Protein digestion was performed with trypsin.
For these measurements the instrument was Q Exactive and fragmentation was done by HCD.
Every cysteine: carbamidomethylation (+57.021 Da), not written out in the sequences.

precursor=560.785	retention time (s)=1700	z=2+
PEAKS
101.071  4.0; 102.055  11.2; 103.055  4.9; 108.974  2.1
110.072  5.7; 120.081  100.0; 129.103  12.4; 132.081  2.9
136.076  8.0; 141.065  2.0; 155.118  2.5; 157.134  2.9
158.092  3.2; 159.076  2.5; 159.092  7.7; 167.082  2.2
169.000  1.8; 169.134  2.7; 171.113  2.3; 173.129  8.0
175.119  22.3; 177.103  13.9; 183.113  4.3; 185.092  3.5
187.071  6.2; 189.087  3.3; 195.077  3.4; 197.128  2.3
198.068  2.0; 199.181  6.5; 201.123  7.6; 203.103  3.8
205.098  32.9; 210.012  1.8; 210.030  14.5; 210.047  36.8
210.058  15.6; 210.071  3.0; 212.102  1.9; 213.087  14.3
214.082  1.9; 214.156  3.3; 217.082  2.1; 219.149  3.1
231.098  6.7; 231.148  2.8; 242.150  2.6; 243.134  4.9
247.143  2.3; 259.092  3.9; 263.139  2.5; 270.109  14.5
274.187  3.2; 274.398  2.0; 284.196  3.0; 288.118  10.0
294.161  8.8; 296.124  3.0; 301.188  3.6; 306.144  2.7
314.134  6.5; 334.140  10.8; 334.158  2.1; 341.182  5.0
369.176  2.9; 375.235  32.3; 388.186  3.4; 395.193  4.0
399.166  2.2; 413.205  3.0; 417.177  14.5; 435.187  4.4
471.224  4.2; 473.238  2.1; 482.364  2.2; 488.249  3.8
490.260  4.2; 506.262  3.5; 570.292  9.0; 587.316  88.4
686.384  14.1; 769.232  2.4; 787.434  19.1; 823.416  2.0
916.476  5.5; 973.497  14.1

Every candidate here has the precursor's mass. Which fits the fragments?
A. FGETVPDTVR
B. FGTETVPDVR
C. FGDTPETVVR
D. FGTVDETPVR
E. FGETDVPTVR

Choice A (FGETVPDTVR). Per candidate, the matched b and y ions number 13 for A, 8 for B, 5 for C, 6 for D and 10 for E.

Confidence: 0.99
Peak assignments:
mz,ion
102.055,imm E
120.081,imm F
158.092,y1-NH3
159.076,int. GE-CO
169.134,int. VP-CO
173.129,int. TV-CO
175.119,y1
177.103,a2
183.113,int. TV-H2O
185.092,int. PD-CO
187.071,int. GE
189.087,int. DT-CO
197.128,int. VP
201.123,int. TV
203.103,int. ET-CO
205.098,b2
213.087,int. PD
217.082,int. DT
231.098,int. ET
270.109,int. GET-H2O
274.187,y2
288.118,int. GET
294.161,y5^2+
296.124,int. PDT-H2O
306.144,a3
314.134,int. PDT
334.140,b3
375.235,y3
413.205,int. TVPD
417.177,b4-H2O
435.187,b4
473.238,y4-NH3
490.260,y4
570.292,y5-NH3
587.316,y5
686.384,y6
787.434,y7
916.476,y8
973.497,y9